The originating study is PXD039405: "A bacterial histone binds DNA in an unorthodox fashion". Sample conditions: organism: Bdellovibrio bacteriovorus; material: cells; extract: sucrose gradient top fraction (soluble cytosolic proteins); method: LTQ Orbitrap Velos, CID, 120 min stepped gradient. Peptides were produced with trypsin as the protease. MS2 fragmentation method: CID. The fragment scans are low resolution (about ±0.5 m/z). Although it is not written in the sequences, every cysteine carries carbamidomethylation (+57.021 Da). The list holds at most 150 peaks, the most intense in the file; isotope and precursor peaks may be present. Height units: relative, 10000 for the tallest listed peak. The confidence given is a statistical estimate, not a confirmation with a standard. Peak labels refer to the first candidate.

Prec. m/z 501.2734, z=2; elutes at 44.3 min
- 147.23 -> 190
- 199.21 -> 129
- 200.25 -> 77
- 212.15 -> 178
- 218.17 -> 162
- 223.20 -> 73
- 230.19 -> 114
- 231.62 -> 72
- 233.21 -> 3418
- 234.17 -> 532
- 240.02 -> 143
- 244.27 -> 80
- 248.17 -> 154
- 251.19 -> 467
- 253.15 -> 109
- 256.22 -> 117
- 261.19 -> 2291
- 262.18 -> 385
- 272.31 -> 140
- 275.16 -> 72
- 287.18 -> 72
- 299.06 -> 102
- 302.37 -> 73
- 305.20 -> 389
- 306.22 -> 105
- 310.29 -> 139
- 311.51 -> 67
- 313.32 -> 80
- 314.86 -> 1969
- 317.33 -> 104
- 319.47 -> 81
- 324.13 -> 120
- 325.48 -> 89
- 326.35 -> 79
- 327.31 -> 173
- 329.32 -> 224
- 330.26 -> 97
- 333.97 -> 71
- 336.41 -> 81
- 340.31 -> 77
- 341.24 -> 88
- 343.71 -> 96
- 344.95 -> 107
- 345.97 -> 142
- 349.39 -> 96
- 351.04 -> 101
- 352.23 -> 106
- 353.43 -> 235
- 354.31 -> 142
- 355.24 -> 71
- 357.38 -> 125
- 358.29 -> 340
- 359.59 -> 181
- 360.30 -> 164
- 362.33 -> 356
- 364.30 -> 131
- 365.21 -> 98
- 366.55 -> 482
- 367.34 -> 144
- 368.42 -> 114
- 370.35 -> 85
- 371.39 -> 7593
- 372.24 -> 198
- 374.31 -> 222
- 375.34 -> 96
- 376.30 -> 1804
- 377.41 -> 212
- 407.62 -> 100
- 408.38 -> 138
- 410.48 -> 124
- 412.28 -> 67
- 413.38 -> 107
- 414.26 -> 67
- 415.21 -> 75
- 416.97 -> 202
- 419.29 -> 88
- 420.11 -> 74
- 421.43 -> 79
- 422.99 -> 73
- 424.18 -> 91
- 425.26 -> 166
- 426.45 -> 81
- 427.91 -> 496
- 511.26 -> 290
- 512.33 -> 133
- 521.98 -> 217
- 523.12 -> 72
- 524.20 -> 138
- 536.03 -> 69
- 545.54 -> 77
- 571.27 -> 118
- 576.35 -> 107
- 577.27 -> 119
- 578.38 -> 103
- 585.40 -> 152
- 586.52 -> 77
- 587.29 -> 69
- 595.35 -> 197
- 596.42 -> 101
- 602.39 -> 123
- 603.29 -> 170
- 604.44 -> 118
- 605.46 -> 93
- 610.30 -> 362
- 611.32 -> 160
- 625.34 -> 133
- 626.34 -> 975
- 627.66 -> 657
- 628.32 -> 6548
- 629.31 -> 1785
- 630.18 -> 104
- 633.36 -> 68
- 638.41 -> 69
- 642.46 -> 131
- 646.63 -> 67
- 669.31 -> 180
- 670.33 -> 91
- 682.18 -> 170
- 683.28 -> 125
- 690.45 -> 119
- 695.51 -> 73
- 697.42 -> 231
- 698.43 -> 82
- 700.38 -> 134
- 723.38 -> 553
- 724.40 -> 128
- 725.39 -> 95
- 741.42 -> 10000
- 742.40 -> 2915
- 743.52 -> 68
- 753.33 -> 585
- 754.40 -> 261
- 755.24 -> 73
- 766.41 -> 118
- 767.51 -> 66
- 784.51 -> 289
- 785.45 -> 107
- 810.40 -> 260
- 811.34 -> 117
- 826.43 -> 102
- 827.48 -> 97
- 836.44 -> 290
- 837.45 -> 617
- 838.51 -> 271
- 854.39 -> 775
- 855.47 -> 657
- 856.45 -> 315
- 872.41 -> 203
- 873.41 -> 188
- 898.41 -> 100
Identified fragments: a2 at 233.21 | b2 at 261.19 | y3 at 305.20 | y6++ at 314.86 | y4-H2O at 358.29 | y7++ at 371.39 | b3 at 374.31 | y4 at 376.30 | y4 13C at 377.41 | y8++ at 427.91 | b4 at 511.26 | b4 13C at 512.33 | y6-H2O at 610.30 | y6-H2O 13C at 611.32 | b5 at 626.34 | y6 at 628.32 | y6 13C at 629.31 | b6 at 697.42 | b6 13C at 698.43 | y7-H2O at 723.38 | y7-H2O 13C at 724.40 | y7 at 741.42 | y7 13C at 742.40 | b7 at 784.51 | b7 13C at 785.45 | y8-H2O at 836.44 | b8 at 855.47 | b8 13C at 856.45
Best candidate: FIIHDASAK (confident, 99%)
Formula: C46H72N12O13 | Calculated monoisotopic mass: 1000.5342 Da | Precursor error: -1.9 ppm | Explained intensity: 71% | Bonds covered: 8 of 8 | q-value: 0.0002 | Taxon: Bdellovibrio bacteriovorus